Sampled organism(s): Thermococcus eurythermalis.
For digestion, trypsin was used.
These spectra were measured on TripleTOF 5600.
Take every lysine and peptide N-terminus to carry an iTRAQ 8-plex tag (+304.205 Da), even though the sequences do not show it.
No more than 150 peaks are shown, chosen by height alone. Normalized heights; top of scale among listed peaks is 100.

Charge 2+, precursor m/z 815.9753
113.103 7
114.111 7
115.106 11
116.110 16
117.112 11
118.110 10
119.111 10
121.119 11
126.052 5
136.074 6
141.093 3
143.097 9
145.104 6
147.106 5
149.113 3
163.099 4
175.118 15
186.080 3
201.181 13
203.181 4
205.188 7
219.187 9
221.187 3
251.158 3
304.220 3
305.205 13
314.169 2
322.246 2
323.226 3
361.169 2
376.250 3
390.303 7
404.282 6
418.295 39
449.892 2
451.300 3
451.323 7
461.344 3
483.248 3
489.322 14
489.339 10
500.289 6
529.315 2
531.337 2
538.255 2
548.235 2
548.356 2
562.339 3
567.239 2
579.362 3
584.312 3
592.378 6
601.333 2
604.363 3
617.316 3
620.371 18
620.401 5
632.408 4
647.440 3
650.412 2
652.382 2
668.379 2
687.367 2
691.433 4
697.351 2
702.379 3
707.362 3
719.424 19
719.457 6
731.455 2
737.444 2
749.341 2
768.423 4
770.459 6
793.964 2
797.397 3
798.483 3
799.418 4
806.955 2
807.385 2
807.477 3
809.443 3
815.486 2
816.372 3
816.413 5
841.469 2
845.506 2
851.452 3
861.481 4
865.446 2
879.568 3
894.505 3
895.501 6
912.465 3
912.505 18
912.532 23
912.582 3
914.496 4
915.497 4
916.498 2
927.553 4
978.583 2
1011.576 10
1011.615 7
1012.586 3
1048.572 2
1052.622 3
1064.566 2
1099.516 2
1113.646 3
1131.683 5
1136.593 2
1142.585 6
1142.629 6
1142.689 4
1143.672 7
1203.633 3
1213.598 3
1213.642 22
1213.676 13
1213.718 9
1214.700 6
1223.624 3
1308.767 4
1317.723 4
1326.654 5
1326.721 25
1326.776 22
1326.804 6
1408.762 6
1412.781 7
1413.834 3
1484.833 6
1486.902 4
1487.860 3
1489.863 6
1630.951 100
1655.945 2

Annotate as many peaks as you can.
tag reporter 113.103 | tag reporter 114.111 | tag reporter 115.106 | tag reporter 116.110 | tag reporter 117.112 | tag reporter 118.110 | tag reporter 119.111 | tag reporter 121.119 | y1 175.118 | a1 390.303 | b1 418.295 | a2 461.344 | y4-NH3 483.248 | b2 489.339 | y4 500.289 | y5-NH3 584.312 | a3 592.378 | y5 601.333 | b3 620.371 | y6 702.379 | b4 719.457 | b5-H2O 798.483 | precursor-NH3++ 807.477 | y8-H2O 894.505 | y8-NH3 895.501 | y8 912.505 | y9 1011.576 | y9 M+1 1012.586 | b8-H2O 1113.646 | b8 1131.683 | y10 1142.629 | y11 1213.676 | precursor 1630.951

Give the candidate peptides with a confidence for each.
  LAMVPLTTPVER: 99%